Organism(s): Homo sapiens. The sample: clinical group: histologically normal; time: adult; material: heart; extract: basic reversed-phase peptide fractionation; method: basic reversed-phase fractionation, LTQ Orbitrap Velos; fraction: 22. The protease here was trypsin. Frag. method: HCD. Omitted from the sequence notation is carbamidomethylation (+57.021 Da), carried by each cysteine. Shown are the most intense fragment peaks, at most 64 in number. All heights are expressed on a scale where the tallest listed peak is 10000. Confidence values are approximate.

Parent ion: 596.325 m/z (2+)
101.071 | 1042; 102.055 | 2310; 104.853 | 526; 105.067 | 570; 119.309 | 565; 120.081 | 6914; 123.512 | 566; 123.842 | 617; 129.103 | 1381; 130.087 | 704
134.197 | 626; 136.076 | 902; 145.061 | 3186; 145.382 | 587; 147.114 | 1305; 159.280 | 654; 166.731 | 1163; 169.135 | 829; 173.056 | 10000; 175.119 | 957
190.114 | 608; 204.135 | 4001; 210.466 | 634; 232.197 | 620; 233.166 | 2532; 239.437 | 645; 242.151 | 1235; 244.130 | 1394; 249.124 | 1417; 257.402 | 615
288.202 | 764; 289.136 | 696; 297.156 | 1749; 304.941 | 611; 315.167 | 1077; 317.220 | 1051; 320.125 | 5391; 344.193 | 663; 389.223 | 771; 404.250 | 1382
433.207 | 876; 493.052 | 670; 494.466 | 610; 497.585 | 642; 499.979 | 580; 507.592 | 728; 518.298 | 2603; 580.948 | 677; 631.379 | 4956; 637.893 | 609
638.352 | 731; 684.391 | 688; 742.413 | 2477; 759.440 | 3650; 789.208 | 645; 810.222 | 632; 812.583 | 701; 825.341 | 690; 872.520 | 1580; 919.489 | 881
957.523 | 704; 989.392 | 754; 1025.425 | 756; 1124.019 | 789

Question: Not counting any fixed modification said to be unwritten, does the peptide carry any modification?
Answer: Yes - carbamylation on the N-terminus.

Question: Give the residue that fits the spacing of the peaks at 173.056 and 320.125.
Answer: The match is phenylalanine (F): gap 147.069, residue mass 147.068.

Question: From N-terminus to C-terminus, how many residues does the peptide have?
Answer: It has 10 residues.

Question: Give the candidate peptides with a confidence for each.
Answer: [+43.0058]-EFLQINSLGK, 99%

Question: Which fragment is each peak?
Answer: {"Q immonium": 101.071, "E immonium": 102.055, "F immonium": 120.081, "y1-18": 129.103, "y1-17": 130.087, "a1": 145.061, "y1": 147.114, "b1": 173.056, "y2": 204.135, "int. LQ": 242.151, "int. INS-18": 297.156, "int. INS": 315.167, "y3": 317.220, "b2": 320.125, "int. FLQ": 389.223, "y4": 404.250, "b3": 433.207, "y5": 518.298, "y6": 631.379, "y7-17": 742.413, "y7": 759.440, "y8": 872.520}

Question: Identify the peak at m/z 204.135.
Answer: For m/z 204.135, the assignment is y2: the last 2 residues (GK), charge 1+.